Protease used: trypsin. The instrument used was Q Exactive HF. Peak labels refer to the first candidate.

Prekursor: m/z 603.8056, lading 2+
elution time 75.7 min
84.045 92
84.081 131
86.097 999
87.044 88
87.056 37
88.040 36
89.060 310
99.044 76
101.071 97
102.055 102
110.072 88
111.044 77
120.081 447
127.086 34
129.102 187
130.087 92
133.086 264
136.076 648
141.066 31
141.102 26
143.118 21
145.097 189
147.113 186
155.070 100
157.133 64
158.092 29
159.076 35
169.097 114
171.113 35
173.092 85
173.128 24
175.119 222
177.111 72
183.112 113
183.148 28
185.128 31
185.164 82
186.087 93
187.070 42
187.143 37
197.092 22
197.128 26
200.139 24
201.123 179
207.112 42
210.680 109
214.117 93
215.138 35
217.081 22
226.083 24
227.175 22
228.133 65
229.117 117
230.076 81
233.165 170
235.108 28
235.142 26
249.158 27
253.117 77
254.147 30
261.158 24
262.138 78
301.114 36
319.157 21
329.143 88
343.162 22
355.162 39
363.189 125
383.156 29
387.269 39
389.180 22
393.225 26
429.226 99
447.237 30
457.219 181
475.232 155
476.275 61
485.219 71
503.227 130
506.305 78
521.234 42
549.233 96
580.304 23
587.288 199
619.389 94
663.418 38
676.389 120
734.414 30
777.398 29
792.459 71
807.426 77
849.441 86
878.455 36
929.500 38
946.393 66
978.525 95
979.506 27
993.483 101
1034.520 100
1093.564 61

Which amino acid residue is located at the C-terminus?
K = lysine.

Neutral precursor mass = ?
1205.597 Da [(m/z − 1.00728) × 2].

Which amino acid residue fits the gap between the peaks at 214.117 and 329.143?
Gap: 115.026 | Match: aspartate (D) | Residue mass: 115.027

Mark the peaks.
147.113 y1; 262.138 y2; 363.189 y3; 476.275 y4; 676.389 y6; 807.426 y7; 878.455 y8; 993.483 y9; 214.117 b2; 329.143 b3; 129.102 y1-H2O; 130.087 y1-NH3; 197.092 b2-NH3; 383.156 b4-NH3; 301.114 NDA internal; 84.081 imm K-NH3; 86.097 imm L/I; 87.056 imm N; 88.040 imm D

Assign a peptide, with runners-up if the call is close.
VNDAMSLLTDK
Posterior probability: 99%

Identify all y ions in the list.
y1, y2, y3, y4, y6, y7, y8 and y9.